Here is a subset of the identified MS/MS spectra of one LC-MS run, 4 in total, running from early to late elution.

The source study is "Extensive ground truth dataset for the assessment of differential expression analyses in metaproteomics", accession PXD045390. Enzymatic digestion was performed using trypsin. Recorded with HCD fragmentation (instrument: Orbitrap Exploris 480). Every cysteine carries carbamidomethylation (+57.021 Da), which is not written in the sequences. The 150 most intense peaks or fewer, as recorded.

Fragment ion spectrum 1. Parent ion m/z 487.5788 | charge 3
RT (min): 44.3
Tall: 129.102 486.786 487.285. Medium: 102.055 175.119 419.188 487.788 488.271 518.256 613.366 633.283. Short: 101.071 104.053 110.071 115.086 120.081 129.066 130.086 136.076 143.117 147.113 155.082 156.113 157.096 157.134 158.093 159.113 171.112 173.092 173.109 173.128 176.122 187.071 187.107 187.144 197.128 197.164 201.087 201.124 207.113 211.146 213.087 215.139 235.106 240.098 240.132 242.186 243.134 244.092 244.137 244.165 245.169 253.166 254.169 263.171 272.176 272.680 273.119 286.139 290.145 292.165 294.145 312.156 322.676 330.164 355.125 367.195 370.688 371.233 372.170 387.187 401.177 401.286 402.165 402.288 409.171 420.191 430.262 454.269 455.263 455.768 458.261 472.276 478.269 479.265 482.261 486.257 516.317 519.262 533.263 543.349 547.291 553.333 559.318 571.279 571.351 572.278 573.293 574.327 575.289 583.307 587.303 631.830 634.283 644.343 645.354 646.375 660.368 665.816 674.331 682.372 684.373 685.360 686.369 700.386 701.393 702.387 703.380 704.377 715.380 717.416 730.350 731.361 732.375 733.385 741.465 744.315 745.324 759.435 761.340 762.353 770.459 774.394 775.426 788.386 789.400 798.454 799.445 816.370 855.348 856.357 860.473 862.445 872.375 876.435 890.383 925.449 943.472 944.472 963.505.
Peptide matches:
* LKETVEQDVEDR (high)
Formula: C60H101N17O25
Backbone bonds with an ion: 9 of 11
Neutral mass: 1459.715 Da
Explained peaks:
175.119 y(1)
419.188 y(3)
633.283 y(5)
518.256 y(4)
102.055 immonium E
290.145 y(2)
761.340 y(6)
101.071 immonium Q
634.283 y(5) isotope
744.315 y(6)-NH3
943.472 b(8)
700.386 b(6)
420.191 y(3) isotope
372.170 y(6)-H2O 2+
176.122 y(1) isotope
519.262 y(4) isotope
472.276 b(4)
242.186 b(2)
745.324 y(6)-NH3 isotope
401.177 y(3)-H2O
312.156 internal ETV-H2O
553.333 b(5)-H2O
158.093 y(1)-NH3
944.472 b(8) isotope
682.372 b(6)-H2O
273.119 y(2)-NH3
890.383 y(7)
458.261 internal KETV
701.393 b(6) isotope
872.375 y(7)-H2O
454.269 b(4)-H2O
402.165 y(3)-NH3
330.164 internal ETV

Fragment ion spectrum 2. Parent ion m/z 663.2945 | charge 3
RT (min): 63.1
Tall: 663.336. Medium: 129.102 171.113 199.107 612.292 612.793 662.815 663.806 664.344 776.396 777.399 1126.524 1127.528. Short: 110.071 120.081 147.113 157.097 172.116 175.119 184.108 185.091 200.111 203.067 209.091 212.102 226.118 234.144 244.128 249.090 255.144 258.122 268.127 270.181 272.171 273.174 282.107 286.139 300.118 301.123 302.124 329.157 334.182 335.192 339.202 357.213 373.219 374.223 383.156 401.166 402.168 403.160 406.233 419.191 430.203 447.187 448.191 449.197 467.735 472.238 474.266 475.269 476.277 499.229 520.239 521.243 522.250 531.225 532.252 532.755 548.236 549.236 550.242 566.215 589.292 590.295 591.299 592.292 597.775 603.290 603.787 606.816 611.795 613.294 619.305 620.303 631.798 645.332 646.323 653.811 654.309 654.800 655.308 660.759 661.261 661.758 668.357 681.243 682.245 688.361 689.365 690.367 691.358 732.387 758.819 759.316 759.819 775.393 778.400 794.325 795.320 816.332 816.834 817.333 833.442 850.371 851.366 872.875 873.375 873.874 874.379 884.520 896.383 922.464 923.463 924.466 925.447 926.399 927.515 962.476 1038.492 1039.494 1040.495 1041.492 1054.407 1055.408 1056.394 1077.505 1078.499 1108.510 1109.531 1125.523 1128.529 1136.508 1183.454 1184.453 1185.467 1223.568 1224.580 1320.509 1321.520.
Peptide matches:
* DKLDPVHEEMIDCCAR (high)
Formula: C80H130N24O29S3
Backbone bonds with an ion: 11 of 15
Neutral mass: 1986.862 Da
Explained peaks:
758.819 y(12) 2+
681.243 y(5)
226.118 b(2)-H2O
759.316 y(12) 2+ isotope
872.875 y(14) 2+
110.071 immonium H
660.759 y(10) 2+
1183.454 y(9)
873.375 y(14) 2+ isotope
244.128 b(2)
1054.407 y(8)
816.332 y(13) 2+
794.325 y(6)
873.874 y(14) 2+ 2nd isotope
661.261 y(10) 2+ isotope
566.215 y(4)
472.238 b(4)
175.119 y(1)
816.834 y(13) 2+ isotope
759.819 y(12) 2+ 2nd isotope
1184.453 y(9) isotope
532.252 b(9) 2+
357.213 b(3)
1055.408 y(8) isotope
339.202 b(3)-H2O
668.357 b(6)
817.333 y(13) 2+ 2nd isotope
682.245 y(5) isotope
1320.509 y(10)
661.758 y(10) 2+ 2nd isotope
597.775 b(10) 2+
532.755 b(9) 2+ isotope
467.735 b(8) 2+
1321.520 y(10) isotope
874.379 y(14) 2+ 3rd isotope
Likely interfering peptide: TPSDFSVDTTPR/2 at m/z 661.81, with b(2) 199.107, y(2) 272.171, b(3) 286.139, y(3) 373.219, b(4) 401.166, y(4) 474.266, b(5) 548.236, y(5) 589.292, y(6) 688.361, y(7) 775.393, y(8) 922.464

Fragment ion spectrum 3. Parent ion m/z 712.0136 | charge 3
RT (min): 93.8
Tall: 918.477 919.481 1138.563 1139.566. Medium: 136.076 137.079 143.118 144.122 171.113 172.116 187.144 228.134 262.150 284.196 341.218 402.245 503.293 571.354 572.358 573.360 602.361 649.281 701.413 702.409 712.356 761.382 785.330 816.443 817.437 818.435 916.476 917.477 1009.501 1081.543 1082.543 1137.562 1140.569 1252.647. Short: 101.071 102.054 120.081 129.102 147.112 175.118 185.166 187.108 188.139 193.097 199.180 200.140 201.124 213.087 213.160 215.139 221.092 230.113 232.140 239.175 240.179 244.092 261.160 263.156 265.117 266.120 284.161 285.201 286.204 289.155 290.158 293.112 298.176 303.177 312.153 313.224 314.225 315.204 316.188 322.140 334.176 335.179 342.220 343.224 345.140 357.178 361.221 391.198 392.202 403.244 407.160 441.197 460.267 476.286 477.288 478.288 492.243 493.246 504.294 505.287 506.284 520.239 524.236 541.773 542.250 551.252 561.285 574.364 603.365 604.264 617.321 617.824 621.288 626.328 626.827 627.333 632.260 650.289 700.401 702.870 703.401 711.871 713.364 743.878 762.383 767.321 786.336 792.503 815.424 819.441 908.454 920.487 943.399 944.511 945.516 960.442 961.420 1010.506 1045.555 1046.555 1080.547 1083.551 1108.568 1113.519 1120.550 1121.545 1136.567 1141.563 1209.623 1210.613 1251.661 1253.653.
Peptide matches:
* YENLEPDVETQDVVTVAGR (high)
Formula: C91H144N24O35
Backbone bonds with an ion: 12 of 18
Neutral mass: 2133.019 Da
Explained peaks:
136.076 immonium Y
602.361 y(6)
503.293 y(5)
649.281 b(5)
402.245 y(4)
137.079 immonium Y isotope
603.365 y(6) isotope
303.177 y(3)
407.160 b(3)
504.294 y(5) isotope
102.054 immonium E
175.118 y(1)
265.117 a(2)
293.112 b(2)
1045.555 y(10)
101.071 immonium Q
632.260 b(5)-NH3
650.289 b(5) isotope
944.511 y(9)
520.239 b(4)
232.140 y(2)
492.243 a(4)
945.516 y(9) isotope
621.288 a(5)
1046.555 y(10) isotope
943.399 b(8)-NH3
Likely interfering peptide: TITVTFPADYPAK/2 at m/z 712.38, with y(1) 147.112, b(2) 215.139, y(3) 315.204, b(3) 316.188, y(7) 761.382, y(8) 908.454, y(9) 1009.501, y(10) 1108.568

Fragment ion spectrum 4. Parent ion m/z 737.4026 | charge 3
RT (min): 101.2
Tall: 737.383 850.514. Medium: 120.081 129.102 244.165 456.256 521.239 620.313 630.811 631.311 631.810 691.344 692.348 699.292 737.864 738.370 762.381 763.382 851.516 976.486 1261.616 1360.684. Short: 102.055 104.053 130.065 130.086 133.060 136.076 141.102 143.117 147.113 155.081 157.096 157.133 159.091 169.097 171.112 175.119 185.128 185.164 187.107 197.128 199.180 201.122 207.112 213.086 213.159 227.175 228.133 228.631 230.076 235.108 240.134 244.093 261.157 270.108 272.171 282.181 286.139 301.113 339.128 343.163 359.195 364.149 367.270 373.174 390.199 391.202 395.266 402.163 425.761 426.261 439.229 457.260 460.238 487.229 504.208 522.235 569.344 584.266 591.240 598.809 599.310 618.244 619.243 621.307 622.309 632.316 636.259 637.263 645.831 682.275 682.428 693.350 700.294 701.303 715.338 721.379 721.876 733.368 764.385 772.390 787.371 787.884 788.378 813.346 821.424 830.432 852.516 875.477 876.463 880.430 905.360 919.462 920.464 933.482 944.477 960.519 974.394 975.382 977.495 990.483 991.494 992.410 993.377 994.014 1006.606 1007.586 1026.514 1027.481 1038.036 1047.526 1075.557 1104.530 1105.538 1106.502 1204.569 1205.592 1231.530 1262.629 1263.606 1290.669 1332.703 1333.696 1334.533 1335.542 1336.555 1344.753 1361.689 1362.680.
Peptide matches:
* RLNETTGFGVEGVPALIPPSR (high)
Formula: C98H160N28O30
Backbone bonds with an ion: 11 of 20
Neutral mass: 2209.186 Da
Explained peaks:
850.514 y(8)
631.311 b(12) 2+
456.256 y(4)
851.516 y(8) isotope
1261.616 b(12)
1360.684 b(13)
120.081 immonium F
631.810 b(12) 2+ isotope
976.486 b(9)
1262.629 b(12) isotope
425.761 y(8) 2+
1361.689 b(13) isotope
282.181 internal PAL
1075.557 b(10)
457.260 y(4) isotope
569.344 y(5)
919.462 b(8)
682.428 y(6)
852.516 y(8) 2nd isotope
977.495 b(9) isotope
343.163 internal GVEG
102.055 immonium E
426.261 y(8) 2+ isotope
175.119 y(1)
632.316 b(12) 2+ 2nd isotope
920.464 b(8) isotope
772.390 b(7)
460.238 b(8) 2+
821.424 b(16) 2+
395.266 internal PALI
439.229 y(4)-NH3
1006.606 y(10)
286.139 internal GVE
228.631 y(4) 2+